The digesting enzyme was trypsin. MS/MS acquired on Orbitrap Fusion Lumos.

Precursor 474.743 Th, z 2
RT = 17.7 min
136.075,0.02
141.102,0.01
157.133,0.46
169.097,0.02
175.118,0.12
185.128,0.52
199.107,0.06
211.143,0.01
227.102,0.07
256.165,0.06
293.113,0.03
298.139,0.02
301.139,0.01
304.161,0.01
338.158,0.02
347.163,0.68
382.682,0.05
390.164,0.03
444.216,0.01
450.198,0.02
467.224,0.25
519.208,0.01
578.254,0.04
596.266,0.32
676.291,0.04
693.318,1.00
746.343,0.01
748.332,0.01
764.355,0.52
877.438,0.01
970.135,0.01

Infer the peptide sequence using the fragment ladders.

Charge 2+ and m/z 474.743 put the neutral mass of the precursor at 947.471 Da.

y-ion series, C-terminus onward, starting at 19.018 (water plus a proton):
y1 175.118: +156.100 = R
y2 304.161: +129.043 = E
y3 467.224: +163.063 = Y
y4 596.266: +129.042 = E
y5 693.318: +97.052 = P
y6 764.355: +71.037 = A
y7 877.438: +113.083 = L/I
Going from the last y ion to the whole peptide (MH+): 71.04 = A

b series, reading in from the N-terminus, initial value a proton (1.007):
b2 185.128: +184.121 = possibly A + L/I
b3 256.165: +71.037 = A

It matches ALAPEYER, which is 947.471 Da by calculation. The steps do not tell L from I, so the letters chosen there are not shown by the ladders.

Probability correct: 0.99
Ion assignments: 175.118 is y1, 304.161 is y2, 467.224 is y3, 596.266 is y4, 693.318 is y5, 347.163 is y5 2+, 764.355 is y6, 382.682 is y6 2+, 877.438 is y7, 185.128 is b2, 256.165 is b3, 450.198 is y3-NH3, 578.254 is y4-H2O, 676.291 is y5-NH3, 338.158 is y5-H2O 2+, 746.343 is y6-H2O, 157.133 is a2, 141.102 is internal AP-CO, 169.097 is internal AP, 199.107 is internal PE-CO, 227.102 is internal PE, 293.113 is internal EY, 298.139 is internal APE, 390.164 is internal PEY, 519.208 is internal PEYE, 136.075 is Y immonium